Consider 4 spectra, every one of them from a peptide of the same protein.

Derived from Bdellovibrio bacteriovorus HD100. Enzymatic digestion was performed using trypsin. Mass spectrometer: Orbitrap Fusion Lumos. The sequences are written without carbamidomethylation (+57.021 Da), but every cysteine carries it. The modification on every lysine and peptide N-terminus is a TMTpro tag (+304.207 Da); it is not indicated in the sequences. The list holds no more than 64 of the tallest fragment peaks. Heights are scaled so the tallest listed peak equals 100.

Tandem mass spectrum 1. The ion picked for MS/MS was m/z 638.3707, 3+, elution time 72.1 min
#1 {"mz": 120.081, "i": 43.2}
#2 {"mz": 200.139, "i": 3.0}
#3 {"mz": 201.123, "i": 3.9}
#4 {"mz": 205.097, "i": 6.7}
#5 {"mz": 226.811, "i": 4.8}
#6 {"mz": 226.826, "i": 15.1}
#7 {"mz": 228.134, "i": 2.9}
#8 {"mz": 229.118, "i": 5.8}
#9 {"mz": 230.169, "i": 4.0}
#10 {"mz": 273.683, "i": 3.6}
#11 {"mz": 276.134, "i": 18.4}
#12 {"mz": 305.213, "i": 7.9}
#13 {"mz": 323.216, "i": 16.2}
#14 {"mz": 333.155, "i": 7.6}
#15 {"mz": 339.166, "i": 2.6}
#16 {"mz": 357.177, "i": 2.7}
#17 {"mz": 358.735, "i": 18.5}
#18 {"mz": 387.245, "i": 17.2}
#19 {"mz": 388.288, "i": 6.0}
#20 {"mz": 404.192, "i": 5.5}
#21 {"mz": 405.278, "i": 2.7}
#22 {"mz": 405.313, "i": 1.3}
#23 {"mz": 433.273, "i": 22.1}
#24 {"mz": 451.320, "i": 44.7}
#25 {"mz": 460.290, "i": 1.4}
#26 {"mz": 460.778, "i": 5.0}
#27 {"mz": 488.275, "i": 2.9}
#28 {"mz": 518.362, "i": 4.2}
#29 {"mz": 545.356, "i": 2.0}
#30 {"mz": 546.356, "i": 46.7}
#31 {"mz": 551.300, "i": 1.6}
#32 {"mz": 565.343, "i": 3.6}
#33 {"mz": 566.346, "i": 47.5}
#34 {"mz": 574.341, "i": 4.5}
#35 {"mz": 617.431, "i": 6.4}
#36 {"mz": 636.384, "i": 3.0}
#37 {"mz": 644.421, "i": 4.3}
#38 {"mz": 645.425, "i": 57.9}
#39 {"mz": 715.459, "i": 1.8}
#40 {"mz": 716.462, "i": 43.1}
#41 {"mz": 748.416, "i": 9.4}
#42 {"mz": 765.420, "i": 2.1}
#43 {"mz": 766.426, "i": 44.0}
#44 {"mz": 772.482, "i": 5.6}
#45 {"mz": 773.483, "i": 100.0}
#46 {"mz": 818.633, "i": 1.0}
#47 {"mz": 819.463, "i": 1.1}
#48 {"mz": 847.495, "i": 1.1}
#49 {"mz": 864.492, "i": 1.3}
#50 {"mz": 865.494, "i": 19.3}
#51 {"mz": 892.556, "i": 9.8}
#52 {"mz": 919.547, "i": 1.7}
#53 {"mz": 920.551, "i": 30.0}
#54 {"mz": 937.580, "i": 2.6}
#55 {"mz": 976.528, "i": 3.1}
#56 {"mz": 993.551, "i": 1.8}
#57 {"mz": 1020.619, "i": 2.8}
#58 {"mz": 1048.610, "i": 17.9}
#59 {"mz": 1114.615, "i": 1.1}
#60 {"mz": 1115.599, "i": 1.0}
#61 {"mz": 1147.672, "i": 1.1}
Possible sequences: {"QLVAGFQVEADK": "very strong"}
Assigned peaks: 451.320: y1+, 566.346: y2+, 766.426: y4+, 865.494: y5+, 993.551: y6+, 433.273: b1+, 546.356: b2+, 645.425: b3+, 716.462: b4+, 773.483: b5+, 920.551: b6+, 1048.610: b7+, 1147.672: b8+, 748.416: y4-H2O+, 976.528: y6-NH3+, 488.275: y6-H2O++, 405.278: a1+, 518.362: a2+, 617.431: a3+, 892.556: a6+, 1020.619: a7+, 200.139: int. QV-CO, 201.123: int. VE-CO, 205.097: int. GF, 228.134: int. QV, 229.118: int. VE, 276.134: int. FQ, 333.155: int. GFQ, 339.166: int. QVE-H2O, 357.177: int. QVE, 404.192: int. AGFQ, 120.081: immonium F, 305.213: cleaved tag

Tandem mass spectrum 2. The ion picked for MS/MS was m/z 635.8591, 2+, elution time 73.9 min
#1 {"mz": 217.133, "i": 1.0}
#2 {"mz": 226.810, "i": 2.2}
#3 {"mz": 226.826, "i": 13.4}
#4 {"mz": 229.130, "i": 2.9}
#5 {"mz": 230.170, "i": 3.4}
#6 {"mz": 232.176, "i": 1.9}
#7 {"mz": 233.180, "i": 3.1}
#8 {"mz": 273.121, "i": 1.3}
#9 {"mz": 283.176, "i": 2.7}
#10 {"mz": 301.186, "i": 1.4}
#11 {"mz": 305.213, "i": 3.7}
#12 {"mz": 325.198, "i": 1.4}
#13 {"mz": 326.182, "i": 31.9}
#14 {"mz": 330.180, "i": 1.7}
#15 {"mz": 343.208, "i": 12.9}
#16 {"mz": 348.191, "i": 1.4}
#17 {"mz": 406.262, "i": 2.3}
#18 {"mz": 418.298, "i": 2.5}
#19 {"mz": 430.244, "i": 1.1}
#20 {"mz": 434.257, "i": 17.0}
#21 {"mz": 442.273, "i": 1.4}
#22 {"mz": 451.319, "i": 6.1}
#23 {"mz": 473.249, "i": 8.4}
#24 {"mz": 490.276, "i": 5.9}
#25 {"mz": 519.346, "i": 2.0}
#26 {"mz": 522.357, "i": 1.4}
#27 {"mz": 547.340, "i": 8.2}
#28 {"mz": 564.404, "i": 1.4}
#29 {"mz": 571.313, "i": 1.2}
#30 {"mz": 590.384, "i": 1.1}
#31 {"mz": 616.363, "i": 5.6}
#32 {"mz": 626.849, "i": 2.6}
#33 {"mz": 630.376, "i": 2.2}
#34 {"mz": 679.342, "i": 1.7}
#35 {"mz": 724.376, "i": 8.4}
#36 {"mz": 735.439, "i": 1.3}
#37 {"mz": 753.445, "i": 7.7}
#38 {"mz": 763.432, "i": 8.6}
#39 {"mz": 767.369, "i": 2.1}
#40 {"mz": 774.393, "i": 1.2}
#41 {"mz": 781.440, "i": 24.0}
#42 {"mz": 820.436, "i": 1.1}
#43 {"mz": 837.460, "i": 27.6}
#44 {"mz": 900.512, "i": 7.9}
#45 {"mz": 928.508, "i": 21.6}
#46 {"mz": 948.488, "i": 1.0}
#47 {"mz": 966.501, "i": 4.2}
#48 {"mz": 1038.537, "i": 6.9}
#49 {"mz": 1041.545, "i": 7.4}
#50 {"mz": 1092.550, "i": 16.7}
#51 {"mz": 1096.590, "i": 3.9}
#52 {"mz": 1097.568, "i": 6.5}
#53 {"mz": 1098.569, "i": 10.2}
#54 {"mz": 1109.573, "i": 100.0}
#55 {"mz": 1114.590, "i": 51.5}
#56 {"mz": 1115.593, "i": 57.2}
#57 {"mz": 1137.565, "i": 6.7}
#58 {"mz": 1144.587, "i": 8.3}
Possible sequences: {"EISFFPAR": "very strong"}
Assigned peaks: 343.208: y3+, 490.276: y4+, 724.376: y6+, 837.460: y7+, 434.257: b1+, 547.340: b2+, 781.440: b4+, 928.508: b5+, 1096.590: b7+, 229.130: y2-NH3+, 325.198: y3-H2O+, 326.182: y3-NH3+, 473.249: y4-NH3+, 820.436: y7-NH3+, 616.363: b3-H2O+, 763.432: b4-H2O+, 406.262: a1+, 519.346: a2+, 753.445: a4+, 900.512: a5+, 626.849: parent-H2O++, 330.180: int. ISF-H2O, 348.191: int. ISF, 305.213: cleaved tag

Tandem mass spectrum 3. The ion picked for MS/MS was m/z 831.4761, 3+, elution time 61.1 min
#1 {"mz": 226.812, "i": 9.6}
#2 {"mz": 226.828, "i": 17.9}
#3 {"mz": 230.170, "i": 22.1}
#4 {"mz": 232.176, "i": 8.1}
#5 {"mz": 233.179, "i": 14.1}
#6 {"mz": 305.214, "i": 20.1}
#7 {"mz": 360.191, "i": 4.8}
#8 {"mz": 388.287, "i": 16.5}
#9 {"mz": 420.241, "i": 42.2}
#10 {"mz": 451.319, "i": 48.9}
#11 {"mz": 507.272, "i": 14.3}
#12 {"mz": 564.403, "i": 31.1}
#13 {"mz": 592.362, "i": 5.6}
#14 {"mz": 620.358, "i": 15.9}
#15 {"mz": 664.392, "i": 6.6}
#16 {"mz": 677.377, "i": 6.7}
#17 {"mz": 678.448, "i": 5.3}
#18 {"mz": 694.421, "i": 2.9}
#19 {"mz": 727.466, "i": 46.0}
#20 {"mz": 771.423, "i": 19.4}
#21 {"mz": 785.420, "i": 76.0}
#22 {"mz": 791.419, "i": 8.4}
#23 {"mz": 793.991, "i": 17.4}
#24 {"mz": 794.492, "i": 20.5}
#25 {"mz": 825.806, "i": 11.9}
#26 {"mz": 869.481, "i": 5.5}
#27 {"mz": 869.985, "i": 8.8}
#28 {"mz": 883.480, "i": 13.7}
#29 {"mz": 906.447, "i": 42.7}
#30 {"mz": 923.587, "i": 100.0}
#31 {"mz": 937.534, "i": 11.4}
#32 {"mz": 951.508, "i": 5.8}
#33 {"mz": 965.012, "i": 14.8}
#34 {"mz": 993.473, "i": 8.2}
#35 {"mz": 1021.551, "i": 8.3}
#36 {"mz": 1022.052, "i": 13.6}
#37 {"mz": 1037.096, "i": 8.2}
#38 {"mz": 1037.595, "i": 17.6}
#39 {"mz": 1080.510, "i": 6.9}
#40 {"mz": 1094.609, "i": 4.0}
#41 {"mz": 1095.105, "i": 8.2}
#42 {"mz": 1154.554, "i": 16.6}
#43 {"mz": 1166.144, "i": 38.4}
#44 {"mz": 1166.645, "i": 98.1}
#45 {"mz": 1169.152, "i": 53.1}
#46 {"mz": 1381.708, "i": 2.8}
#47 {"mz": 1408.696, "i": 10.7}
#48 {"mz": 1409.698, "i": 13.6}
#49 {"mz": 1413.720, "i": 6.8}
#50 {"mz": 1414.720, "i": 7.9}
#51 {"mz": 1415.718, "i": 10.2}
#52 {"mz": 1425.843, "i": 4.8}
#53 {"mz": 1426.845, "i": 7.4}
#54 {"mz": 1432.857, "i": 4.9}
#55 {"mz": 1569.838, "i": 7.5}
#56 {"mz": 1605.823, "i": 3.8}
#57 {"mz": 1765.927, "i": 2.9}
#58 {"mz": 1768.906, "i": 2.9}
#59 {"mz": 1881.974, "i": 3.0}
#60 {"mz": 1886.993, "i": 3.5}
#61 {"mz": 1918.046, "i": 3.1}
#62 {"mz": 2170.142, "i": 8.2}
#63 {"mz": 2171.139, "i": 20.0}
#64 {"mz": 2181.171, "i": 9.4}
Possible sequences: {"DSLGNDSSGKPVYLK": "very strong"}
Assigned peaks: 451.319: y1+, 564.403: y2+, 727.466: y3+, 923.587: y5+, 678.448: y6++, 793.991: y9++, 1037.096: y14++, 420.241: b1+, 507.272: b2+, 620.358: b3+, 677.377: b4+, 791.419: b5+, 906.447: b6+, 993.473: b7+, 1080.510: b8+, 1569.838: b10+, 785.420: b10++, 883.480: b12++, 965.012: b13++, 1021.551: b14++, 592.362: a3+, 825.806: parent-NH3+++, 360.191: int. PVY, 664.392: int. SSGK, 305.214: cleaved tag, 794.492: y9++ isotope, 1022.052: b14++ isotope, 1037.595: y14++ isotope

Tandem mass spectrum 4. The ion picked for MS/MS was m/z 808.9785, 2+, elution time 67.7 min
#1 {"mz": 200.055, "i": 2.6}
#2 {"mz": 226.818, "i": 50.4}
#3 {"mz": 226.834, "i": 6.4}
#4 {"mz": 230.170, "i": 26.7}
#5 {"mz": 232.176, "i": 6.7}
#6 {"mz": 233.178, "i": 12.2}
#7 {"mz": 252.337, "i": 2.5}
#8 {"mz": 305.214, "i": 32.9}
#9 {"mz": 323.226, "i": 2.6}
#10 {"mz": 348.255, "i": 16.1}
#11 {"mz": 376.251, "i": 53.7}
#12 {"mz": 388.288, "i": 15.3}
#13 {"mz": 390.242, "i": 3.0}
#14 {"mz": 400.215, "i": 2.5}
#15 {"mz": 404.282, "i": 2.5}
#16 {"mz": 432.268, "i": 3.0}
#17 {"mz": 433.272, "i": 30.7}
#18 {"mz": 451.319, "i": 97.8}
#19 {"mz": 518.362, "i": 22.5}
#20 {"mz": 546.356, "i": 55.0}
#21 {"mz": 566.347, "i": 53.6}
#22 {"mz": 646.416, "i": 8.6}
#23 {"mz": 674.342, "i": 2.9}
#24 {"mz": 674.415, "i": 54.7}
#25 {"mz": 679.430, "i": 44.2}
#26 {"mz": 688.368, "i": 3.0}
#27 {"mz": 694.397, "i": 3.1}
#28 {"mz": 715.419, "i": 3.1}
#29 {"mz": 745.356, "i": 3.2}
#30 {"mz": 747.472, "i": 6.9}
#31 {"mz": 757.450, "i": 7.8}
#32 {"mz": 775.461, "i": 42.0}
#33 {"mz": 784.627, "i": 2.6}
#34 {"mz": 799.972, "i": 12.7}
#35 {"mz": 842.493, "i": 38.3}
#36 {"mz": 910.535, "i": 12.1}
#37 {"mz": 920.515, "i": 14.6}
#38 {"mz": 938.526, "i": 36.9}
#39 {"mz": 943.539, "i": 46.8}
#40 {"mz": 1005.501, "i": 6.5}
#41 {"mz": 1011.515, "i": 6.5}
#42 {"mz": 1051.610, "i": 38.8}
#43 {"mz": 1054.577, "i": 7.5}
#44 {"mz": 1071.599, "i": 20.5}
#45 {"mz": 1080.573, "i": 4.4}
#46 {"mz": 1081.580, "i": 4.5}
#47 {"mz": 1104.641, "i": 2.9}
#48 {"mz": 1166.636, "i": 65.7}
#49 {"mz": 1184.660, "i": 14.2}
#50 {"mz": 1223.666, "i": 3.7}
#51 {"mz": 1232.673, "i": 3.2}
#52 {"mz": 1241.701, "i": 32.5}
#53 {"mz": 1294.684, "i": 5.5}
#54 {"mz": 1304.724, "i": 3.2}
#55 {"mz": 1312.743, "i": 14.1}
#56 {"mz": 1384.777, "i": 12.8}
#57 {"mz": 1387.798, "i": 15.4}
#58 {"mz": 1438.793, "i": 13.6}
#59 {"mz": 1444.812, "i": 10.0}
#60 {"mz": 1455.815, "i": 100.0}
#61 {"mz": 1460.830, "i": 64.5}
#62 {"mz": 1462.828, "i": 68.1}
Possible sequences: {"AGLQTYLDK": "very strong"}
Assigned peaks: 451.319: y1+, 566.347: y2+, 679.430: y3+, 842.493: y4+, 943.539: y5+, 1071.599: y6+, 1241.701: y8+, 376.251: b1+, 433.272: b2+, 546.356: b3+, 674.415: b4+, 775.461: b5+, 938.526: b6+, 1051.610: b7+, 1166.636: b8+, 1054.577: y6-NH3+, 757.450: b5-H2O+, 920.515: b6-H2O+, 348.255: a1+, 518.362: a3+, 646.416: a4+, 747.472: a5+, 910.535: a6+, 799.972: parent-H2O++, 305.214: cleaved tag

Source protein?
Aconitate hydratase (acnA, Q6MIH9).

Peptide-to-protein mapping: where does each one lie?
EISFFPAR (77-84), QLVAGFQVEADK (397-408), AGLQTYLDK (486-494), DSLGNDSSGKPVYLK (574-588).

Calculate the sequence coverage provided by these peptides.
The covered part amounts to 44 of 894 residues (5%).